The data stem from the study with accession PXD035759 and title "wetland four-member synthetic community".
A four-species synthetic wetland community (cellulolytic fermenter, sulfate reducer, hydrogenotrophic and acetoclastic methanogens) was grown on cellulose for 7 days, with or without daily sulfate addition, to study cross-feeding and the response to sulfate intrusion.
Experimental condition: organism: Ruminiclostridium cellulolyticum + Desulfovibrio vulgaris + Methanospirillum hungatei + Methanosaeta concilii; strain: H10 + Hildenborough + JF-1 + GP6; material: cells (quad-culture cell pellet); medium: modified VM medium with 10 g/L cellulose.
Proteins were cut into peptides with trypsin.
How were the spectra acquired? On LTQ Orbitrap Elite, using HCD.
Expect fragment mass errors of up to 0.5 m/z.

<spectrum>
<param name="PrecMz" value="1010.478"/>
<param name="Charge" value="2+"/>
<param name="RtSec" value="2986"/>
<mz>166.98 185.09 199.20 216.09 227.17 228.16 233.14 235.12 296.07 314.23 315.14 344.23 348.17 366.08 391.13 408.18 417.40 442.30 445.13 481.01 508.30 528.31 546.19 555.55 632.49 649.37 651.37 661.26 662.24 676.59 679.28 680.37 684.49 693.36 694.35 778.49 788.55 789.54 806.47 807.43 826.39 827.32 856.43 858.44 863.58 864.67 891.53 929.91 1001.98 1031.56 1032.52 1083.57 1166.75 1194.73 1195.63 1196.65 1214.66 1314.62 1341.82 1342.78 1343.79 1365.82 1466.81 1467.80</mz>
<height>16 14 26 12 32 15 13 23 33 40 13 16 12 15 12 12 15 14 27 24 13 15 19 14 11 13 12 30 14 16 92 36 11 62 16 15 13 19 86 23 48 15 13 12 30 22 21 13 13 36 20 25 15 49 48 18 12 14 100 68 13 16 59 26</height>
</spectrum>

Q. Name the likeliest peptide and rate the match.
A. HGITVNAIGPAYFPSEMTD - 0.99

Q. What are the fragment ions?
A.
- a(2), 166.98
- y(2), 235.12
- y(3)-H2O, 348.17
- y(3), 366.08
- b(10)++, 481.01
- b(5), 508.30
- y(6)-H2O, 661.26
- y(6)-H2O isotope, 662.24
- y(6), 679.28
- y(6) isotope, 680.37
- b(7), 693.36
- b(7) isotope, 694.35
- a(8), 778.49
- b(8)-H2O, 788.55
- b(8)-NH3, 789.54
- b(8), 806.47
- b(8) isotope, 807.43
- y(7), 826.39
- y(7) isotope, 827.32
- b(9), 863.58
- b(11), 1031.56
- b(11) isotope, 1032.52
- b(12), 1194.73
- y(11), 1214.66
- b(13), 1341.82
- b(13) isotope, 1342.78

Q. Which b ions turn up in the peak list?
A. b5, b7, b8, b9, b10, b11, b12 and b13.